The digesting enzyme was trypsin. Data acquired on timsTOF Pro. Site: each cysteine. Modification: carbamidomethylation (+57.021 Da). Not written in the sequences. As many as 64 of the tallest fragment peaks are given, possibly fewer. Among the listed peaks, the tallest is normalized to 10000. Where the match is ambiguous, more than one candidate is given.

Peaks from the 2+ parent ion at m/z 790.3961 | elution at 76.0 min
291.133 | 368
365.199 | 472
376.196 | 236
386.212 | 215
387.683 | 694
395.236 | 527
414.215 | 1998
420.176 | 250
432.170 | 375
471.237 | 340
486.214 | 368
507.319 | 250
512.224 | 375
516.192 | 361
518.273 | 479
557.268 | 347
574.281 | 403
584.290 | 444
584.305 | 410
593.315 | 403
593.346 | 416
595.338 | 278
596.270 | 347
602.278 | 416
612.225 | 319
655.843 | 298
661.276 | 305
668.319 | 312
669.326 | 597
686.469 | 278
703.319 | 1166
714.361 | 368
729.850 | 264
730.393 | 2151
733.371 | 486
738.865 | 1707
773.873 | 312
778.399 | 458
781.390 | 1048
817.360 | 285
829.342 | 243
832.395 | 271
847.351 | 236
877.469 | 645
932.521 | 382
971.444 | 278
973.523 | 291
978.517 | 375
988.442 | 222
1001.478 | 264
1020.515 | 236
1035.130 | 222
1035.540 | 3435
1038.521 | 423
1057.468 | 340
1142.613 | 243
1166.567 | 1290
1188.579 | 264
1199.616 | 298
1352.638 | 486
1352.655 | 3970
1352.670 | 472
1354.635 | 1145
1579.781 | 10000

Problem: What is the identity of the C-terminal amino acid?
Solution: Arginine, i.e. R.

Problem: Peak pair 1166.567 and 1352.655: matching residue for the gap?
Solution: The gap comes to 186.088. The residue that fits is tryptophan (W), residue mass 186.079.

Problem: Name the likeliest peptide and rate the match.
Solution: NLWMGTFHSIFAR
Estimated probability: 99%
Next best: nothing close

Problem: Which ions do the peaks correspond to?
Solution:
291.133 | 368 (unknown)
365.199 | 472 (unknown)
376.196 | 236 (y3-NH3)
386.212 | 215 (a3)
387.683 | 694 (unknown)
395.236 | 527 (unknown)
414.215 | 1998 (b3)
420.176 | 250 (unknown)
432.170 | 375 (unknown)
471.237 | 340 (unknown)
486.214 | 368 (unknown)
507.319 | 250 (unknown)
512.224 | 375 (unknown)
516.192 | 361 (unknown)
518.273 | 479 (y9^2)
557.268 | 347 (unknown)
574.281 | 403 (a5)
584.290 | 444 (unknown)
584.305 | 410 (unknown)
593.315 | 403 (unknown)
593.346 | 416 (y5)
595.338 | 278 (unknown)
596.270 | 347 (unknown)
602.278 | 416 (b5)
612.225 | 319 (unknown)
655.843 | 298 (unknown)
661.276 | 305 (unknown)
668.319 | 312 (y11-NH3^2)
669.326 | 597 (unknown)
686.469 | 278 (unknown)
703.319 | 1166 (b6)
714.361 | 368 (unknown)
729.850 | 264 (unknown)
730.393 | 2151 (y6)
733.371 | 486 (y12^2)
738.865 | 1707 (unknown)
773.873 | 312 (unknown)
778.399 | 458 (unknown)
781.390 | 1048 (precursor-H2O^2)
817.360 | 285 (unknown)
829.342 | 243 (unknown)
832.395 | 271 (b7-H2O)
847.351 | 236 (unknown)
877.469 | 645 (y7)
932.521 | 382 (unknown)
971.444 | 278 (unknown)
973.523 | 291 (unknown)
978.517 | 375 (y8)
988.442 | 222 (unknown)
1001.478 | 264 (unknown)
1020.515 | 236 (unknown)
1035.130 | 222 (unknown)
1035.540 | 3435 (y9)
1038.521 | 423 (unknown)
1057.468 | 340 (b9-NH3)
1142.613 | 243 (unknown)
1166.567 | 1290 (y10)
1188.579 | 264 (unknown)
1199.616 | 298 (unknown)
1352.638 | 486 (unknown)
1352.655 | 3970 (y11)
1352.670 | 472 (unknown)
1354.635 | 1145 (unknown)
1579.781 | 10000 (precursor)

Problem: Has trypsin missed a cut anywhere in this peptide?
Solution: Count: 0.

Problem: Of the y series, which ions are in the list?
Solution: y5, y6, y7, y8, y9, y10, y11 and y12.